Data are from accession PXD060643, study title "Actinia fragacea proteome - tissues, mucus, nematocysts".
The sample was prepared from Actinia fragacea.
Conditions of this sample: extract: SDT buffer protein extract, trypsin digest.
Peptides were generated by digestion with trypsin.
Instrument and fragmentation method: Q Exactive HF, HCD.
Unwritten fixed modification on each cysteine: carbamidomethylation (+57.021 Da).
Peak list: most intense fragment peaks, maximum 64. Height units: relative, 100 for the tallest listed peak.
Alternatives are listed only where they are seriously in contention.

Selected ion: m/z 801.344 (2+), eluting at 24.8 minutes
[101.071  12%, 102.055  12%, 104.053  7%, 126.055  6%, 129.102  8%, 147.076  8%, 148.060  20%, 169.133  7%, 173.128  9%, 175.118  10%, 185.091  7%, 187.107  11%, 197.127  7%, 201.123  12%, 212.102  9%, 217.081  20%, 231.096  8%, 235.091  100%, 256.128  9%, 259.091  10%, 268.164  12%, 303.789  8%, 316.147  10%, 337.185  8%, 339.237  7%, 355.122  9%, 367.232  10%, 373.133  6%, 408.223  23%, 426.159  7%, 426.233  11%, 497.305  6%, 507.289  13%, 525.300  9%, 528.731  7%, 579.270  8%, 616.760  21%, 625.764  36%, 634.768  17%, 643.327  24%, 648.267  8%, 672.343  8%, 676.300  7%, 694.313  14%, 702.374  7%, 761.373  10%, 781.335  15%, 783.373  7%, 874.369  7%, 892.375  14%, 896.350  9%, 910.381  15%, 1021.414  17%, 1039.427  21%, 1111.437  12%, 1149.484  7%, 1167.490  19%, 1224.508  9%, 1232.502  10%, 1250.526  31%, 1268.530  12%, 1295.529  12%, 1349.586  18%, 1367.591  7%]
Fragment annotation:
imm Q 101.071
a1 102.055
y1 148.060
int TV-CO 173.128
int VS 187.107
int TV 201.123
y2-H2O 217.081
a2 231.096
y2 235.091
b2 259.091
y3-H2O 316.147
b3-H2O 355.122
b3 373.133
b4-H2O 426.159
b11-H2O²⁺ 625.764
b11²⁺ 634.768
b6-H2O 676.300
b6 694.313
b7 781.335
b8-H2O 892.375
b8 910.381
b9-H2O 1021.414
b9 1039.427
b10-H2O 1149.484
b10 1167.490
b11-H2O 1250.526
b11 1268.530
b12-H2O 1349.586
b12 1367.591
Candidate: EENALHSEEQTVSE
How sure: 0.99
Alternatives: n/a
PTMs: none; Theoretical neutral mass: 1600.6853 Da; Explained intensity: 59%; Bond coverage: 10 of 13; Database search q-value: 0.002; Source protein: Lethal(2) giant larvae protein homolog 1-like isoform X1 (LOC116296285, A0A6P8I5D4); Residues: 1077-1090; Cleavage: one end was not made by the enzyme; Order not shown by the fragments: A4-H6